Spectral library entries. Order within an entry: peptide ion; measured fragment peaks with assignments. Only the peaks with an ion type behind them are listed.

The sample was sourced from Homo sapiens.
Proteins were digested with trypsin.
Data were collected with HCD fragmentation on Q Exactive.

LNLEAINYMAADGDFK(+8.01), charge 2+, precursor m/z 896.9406
120.081, 343 <immonium F>;
136.076, 279 <immonium Y>;
155.127, 212 <y1>;
211.109, 155 <b2-NH3>;
228.135, 1000 <b2>;
243.134, 138 <int LE>;
302.197, 273 <y2>;
314.171, 138 <int LEA>;
341.220, 148 <b3>;
428.216, 265 <int NLEA>;
474.242, 274 <y4>;
541.299, 179 <b5>;
589.276, 202 <y5>;
660.304, 211 <y6>;
731.346, 157 <y7>;
862.393, 315 <y8>;
1025.443, 188 <y9>;
1139.480, 410 <y10>;
1252.557, 229 <y11>;
1323.603, 294 <y12>;
1452.634, 157 <y13>
Confidence: confident

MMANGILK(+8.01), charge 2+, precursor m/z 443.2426
104.053, 1000 <immonium M>;
137.117, 199 <y1-H2O>;
155.128, 278 <y1>;
235.094, 510 <a2>;
243.109, 191 <int ANG>;
263.089, 102 <b2>;
268.211, 285 <y2>;
285.157, 96 <int NGI>;
356.193, 168 <int ANGI>;
374.150, 96 <int MANG>;
438.319, 88 <y4>;
552.359, 123 <y5>;
623.399, 778 <y6>;
754.438, 542 <y7>
Confidence: confident

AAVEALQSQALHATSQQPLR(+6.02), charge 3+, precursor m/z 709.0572
101.071, 361 <immonium Q>;
115.087, 399 <a2>;
143.082, 745 <b2>;
201.124, 366 <int VE-CO>;
216.099, 249 <int QS>;
229.118, 592 <int VE>;
242.150, 1000 <b3>;
300.157, 552 <int AVE>;
371.193, 471 <b4>;
391.277, 495 <y3>;
442.230, 439 <b5>;
522.293, 243 <y9^2+>;
669.860, 204 <y12-NH3^2+>;
678.377, 261 <y12^2+>;
721.898, 720 <y13^2+>;
734.423, 303 <y6>;
776.917, 277 <y14-H2O^2+>;
777.412, 740 <y14-NH3^2+>;
785.911, 627 <y14^2+>;
835.465, 507 <y7>;
842.467, 812 <y15^2+>;
877.993, 842 <y16^2+>;
906.510, 849 <y8>;
933.991, 365 <y17-NH3^2+>;
942.500, 946 <y17^2+>;
1043.567, 845 <y9>;
1156.641, 403 <y10>
Confidence: confident

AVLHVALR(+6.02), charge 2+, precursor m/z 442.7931
110.072, 636 <immonium H>;
143.118, 722 <a2>;
164.113, 46 <y1-NH3>;
171.113, 521 <b2>;
181.139, 249 <y1>;
209.140, 108 <int HV-CO>;
223.156, 99 <int LH-CO>;
237.135, 133 <int HV>;
251.151, 298 <int LH>;
277.196, 47 <y2-NH3>;
294.223, 43 <y2>;
301.198, 1000 <y5^2+>;
350.218, 107 <int VLH>;
357.740, 477 <y6^2+>;
365.261, 427 <y3>;
407.273, 110 <y7^2+>;
421.257, 130 <b4>;
464.330, 936 <y4>;
520.323, 41 <b5>;
584.360, 52 <y5-NH3>;
601.388, 826 <y5>;
714.472, 590 <y6>
Confidence: confident